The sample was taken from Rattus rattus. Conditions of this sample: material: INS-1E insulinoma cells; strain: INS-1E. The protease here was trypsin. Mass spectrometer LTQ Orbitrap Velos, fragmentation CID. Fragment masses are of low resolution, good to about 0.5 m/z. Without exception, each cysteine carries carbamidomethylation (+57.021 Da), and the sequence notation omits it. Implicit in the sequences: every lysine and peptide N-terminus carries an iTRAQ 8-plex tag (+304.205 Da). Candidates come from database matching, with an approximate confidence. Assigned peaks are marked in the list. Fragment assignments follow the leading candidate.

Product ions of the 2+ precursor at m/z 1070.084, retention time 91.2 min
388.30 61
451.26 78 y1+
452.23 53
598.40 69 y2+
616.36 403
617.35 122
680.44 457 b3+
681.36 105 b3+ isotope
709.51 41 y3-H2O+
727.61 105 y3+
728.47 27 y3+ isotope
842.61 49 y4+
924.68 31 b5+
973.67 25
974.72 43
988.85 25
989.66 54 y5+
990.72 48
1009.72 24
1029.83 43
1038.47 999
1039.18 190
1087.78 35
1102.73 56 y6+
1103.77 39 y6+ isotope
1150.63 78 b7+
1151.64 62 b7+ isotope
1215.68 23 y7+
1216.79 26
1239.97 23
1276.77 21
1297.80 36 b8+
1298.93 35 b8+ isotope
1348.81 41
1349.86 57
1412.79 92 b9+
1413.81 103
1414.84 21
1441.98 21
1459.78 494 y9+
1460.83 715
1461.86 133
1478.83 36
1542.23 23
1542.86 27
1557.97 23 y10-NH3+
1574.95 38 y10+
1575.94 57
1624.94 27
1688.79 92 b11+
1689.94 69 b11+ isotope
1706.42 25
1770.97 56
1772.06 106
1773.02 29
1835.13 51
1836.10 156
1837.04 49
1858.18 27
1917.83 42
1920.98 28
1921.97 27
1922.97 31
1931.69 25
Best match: M(+15.99)LDPFLLFDEFK (confident, 99%)
Modified residues: oxidation on M1; Calculated monoisotopic mass: 2138.1583 Da; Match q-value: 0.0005; Observed mass: 2138.153 Da; Order taken from the database: M1-L2, P4-F5